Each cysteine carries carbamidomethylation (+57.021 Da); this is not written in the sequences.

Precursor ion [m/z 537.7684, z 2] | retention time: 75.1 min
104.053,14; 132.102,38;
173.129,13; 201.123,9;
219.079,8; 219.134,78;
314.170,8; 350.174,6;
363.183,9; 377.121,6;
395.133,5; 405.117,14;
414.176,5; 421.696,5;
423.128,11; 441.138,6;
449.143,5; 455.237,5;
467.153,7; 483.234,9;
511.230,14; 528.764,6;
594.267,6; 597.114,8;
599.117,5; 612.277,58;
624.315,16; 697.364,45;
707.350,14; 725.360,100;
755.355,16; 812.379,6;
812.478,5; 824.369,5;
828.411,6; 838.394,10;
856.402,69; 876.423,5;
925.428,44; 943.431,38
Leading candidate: TPFHEIMSL
P(correct): 99%
Could also be: nothing close
PTMs: none
Elemental formula: C49H75N11O14S
Calculated mass: 1073.5216 Da
Explained intensity: 85%
Bonds covered: 6 of 8
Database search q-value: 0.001
Species: Homo sapiens
Peaks accounted for:
mz,ion
104.053,Imm-M
132.102,y1+
201.123,y2-H2O+
219.079,internal-MS
219.134,y2+
350.174,y3+
363.183,b6++
414.176,internal-FHE
455.237,a4+
483.234,b4+
511.230,internal-PFHE
528.764,precursor-H2O++
594.267,b5-H2O+
612.277,b5+
624.315,internal-PFHEI
697.364,a6+
707.350,b6-H2O+
725.360,b6+
755.355,internal-PFHEIM
828.411,a7+
838.394,b7-H2O+
856.402,b7+
876.423,y7+
925.428,b8-H2O+
943.431,b8+

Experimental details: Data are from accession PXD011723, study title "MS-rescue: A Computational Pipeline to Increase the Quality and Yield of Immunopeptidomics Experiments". The sample material stems from Homo sapiens. Sample details: strain: Jurkat; material: cells; health: T-cell acute lymphoblastic leukemia; treatment: lysis with sodium deoxycholate; dose: 0.25% (w/v); extract: HLA class I immunoprecipitation (W6/32); fraction: pooled odd fractions. The peptides under study were measured in the absence of a protease digestion step. Instrument = Orbitrap Fusion Lumos.